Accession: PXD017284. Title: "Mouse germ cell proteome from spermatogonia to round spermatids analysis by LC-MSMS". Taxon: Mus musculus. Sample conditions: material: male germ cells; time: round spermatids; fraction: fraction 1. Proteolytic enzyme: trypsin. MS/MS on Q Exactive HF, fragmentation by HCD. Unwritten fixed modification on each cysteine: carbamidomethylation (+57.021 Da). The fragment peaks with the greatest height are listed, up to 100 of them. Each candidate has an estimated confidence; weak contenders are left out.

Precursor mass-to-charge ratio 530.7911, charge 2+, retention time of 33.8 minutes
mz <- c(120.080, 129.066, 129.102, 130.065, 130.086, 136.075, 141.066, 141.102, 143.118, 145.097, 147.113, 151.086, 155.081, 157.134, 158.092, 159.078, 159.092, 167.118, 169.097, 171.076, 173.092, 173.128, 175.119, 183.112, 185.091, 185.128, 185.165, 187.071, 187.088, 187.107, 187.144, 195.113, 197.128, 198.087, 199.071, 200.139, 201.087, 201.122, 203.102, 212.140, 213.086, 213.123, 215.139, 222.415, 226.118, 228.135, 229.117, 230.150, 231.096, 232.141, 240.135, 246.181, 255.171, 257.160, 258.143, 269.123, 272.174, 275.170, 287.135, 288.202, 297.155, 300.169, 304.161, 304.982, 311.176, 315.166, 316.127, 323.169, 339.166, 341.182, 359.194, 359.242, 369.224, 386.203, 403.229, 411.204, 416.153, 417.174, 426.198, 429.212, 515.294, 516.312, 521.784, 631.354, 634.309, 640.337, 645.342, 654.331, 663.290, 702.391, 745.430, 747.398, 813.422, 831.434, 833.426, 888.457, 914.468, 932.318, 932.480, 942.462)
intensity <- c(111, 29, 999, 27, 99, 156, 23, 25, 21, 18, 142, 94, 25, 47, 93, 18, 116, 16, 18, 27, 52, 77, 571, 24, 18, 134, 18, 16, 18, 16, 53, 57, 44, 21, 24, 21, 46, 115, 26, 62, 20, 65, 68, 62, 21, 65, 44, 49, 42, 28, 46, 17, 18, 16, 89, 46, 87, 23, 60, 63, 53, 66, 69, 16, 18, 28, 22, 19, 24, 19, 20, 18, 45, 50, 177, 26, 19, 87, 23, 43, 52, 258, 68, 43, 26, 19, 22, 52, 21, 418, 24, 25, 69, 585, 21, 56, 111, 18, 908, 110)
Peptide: KTEWLVER
Certainty: confident, 99%
Formula: C48H77N13O14
Theoretical neutral mass: 1059.5713 Da
Precursor error: -3.4 ppm
Cleavages seen: 7 of 7
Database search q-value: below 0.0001
Order not shown by the fragments: none
Peak assignments:
mz,ion
158.092,y1-NH3
159.092,Imm-W
175.119,y1
201.122,internal VE-CO
203.102,internal TE-CO
212.140,b2-H2O
213.086,internal TE-H2O
213.123,b2-NH3
229.117,internal VE
230.150,b2
231.096,internal TE
272.174,internal WL-CO
287.135,y2-NH3
300.169,internal WL
304.161,y2
316.127,internal EW
341.182,b3-H2O
359.194,b3
386.203,y3-NH3
403.229,y3
411.204,internal EWL-H2O
417.174,internal TEW
429.212,internal EWL
516.312,y4
521.784,precursor-H2O++
702.391,y5
813.422,y6-H2O
831.434,y6
914.468,y7-H2O
932.480,y7